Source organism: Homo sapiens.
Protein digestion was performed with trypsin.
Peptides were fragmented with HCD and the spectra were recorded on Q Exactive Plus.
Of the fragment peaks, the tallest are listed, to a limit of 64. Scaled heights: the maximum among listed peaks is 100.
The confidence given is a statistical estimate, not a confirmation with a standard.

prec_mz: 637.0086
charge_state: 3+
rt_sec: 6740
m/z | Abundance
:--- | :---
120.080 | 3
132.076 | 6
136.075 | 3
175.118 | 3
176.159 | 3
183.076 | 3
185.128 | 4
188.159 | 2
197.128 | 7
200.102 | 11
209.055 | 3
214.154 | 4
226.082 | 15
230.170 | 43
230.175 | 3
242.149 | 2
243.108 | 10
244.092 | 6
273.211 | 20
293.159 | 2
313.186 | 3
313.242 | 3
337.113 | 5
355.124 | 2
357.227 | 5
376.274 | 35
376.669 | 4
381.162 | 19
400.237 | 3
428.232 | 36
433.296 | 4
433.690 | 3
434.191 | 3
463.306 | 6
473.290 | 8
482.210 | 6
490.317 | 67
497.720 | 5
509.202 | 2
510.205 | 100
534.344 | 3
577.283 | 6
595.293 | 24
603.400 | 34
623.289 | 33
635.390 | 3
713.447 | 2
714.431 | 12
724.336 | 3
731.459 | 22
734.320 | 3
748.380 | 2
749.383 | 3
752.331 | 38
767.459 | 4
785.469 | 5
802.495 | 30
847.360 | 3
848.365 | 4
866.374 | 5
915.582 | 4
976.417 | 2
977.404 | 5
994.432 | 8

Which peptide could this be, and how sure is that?
1. [TMT6plex]-C[Trioxidation]ELENQIAQLNK[TMT6plex]	probable

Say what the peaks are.
376.274 -> y1; 490.317 -> y2; 603.400 -> y3; 731.459 -> y4; 802.495 -> y5; 915.582 -> y6; 381.162 -> b1; 510.205 -> b2; 623.289 -> b3; 752.331 -> b4; 866.374 -> b5; 994.432 -> b6; 473.290 -> y2-NH3; 713.447 -> y4-H2O; 714.431 -> y4-NH3; 785.469 -> y5-NH3; 734.320 -> b4-H2O; 848.365 -> b5-H2O; 976.417 -> b6-H2O; 977.404 -> b6-NH3; 482.210 -> a2; 595.293 -> a3; 724.336 -> a4; 185.128 -> int(IA); 200.102 -> int(AQ); 214.154 -> int(QI-CO); 226.082 -> int(EN-H2O); 242.149 -> int(QI); 243.108 -> int(NQ); 244.092 -> int(EN); 313.186 -> int(QIA); 230.170 -> intact tag

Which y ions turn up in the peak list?
y1, y2, y3, y4, y5 and y6.